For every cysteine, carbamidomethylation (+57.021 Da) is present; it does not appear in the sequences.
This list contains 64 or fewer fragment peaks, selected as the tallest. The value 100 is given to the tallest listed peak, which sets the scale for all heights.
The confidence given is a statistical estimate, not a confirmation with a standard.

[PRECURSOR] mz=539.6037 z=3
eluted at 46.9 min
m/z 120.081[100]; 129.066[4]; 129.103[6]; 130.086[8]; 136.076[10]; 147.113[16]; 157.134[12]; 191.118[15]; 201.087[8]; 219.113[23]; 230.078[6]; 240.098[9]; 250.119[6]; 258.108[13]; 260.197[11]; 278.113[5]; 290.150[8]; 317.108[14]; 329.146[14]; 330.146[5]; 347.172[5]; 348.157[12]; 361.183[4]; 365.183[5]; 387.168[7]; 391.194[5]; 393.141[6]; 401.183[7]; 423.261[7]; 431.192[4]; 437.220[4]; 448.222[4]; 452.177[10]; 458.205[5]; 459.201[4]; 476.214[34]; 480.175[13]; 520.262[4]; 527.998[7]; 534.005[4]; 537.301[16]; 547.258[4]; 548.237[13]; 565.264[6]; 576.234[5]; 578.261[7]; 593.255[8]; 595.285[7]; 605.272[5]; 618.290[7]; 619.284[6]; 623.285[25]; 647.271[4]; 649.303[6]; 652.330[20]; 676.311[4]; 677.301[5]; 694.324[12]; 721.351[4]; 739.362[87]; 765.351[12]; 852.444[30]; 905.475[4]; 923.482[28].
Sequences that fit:
- FAEQFAALSDNYLK (prob. 99%)
Chemical formula: C75H109N17O23
Monoisotopic mass: 1615.7882 Da
Mass error: +0.6 ppm
Matched intensity: 81%
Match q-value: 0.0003
Protein match: Phosphoenolpyruvate-dependent phosphotransferase system (ptsP, P37177)
Position in protein: 279-292
Neutral mass: 1615.789 Da
Order not fixed by the main ion series: F1-A2
Peak labels:
m/z 120.081[100] immonium F; 129.066[4] none; 129.103[6] y1-H2O; 130.086[8] y1-NH3; 136.076[10] immonium Y; 147.113[16] y1; 157.134[12] none; 191.118[15] a2; 201.087[8] int(AE); 219.113[23] b2; 230.078[6] int(DN); 240.098[9] int(EQ-H2O); 250.119[6] int(NY-CO); 258.108[13] int(EQ); 260.197[11] y2; 278.113[5] int(NY); 290.150[8] int(FAA); 317.108[14] int(SDN); 329.146[14] int(AEQ); 330.146[5] b3-H2O; 347.172[5] int(QFA); 348.157[12] b3; 361.183[4] y6-H2O^2; 365.183[5] none; 387.168[7] none; 391.194[5] none; 393.141[6] int(DNY); 401.183[7] none; 423.261[7] y3; 431.192[4] none; 437.220[4] none; 448.222[4] a4; 452.177[10] none; 458.205[5] b4-H2O; 459.201[4] none; 476.214[34] b4; 480.175[13] int(SDNY); 520.262[4] none; 527.998[7] none; 534.005[4] none; 537.301[16] y4; 547.258[4] none; 548.237[13] none; 565.264[6] none; 576.234[5] none; 578.261[7] none; 593.255[8] none; 595.285[7] a5; 605.272[5] b5-H2O; 618.290[7] none; 619.284[6] none; 623.285[25] b5; 647.271[4] none; 649.303[6] none; 652.330[20] y5; 676.311[4] b6-H2O; 677.301[5] b6-NH3; 694.324[12] b6; 721.351[4] y6-H2O; 739.362[87] y6; 765.351[12] b7; 852.444[30] y7; 905.475[4] y8-H2O; 923.482[28] y8.

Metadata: Organisms in this study: Escherichia coli and Saccharomyces cerevisiae. Experimental condition: material: recombinant Trx-Pol32 RBM (aa 248-264) fusion protein expressed in E. coli; treatment: in vitro kinase reaction with TAP-tagged Cdc7. Digest: trypsin. Data were collected with HCD fragmentation on Orbitrap Exploris 480.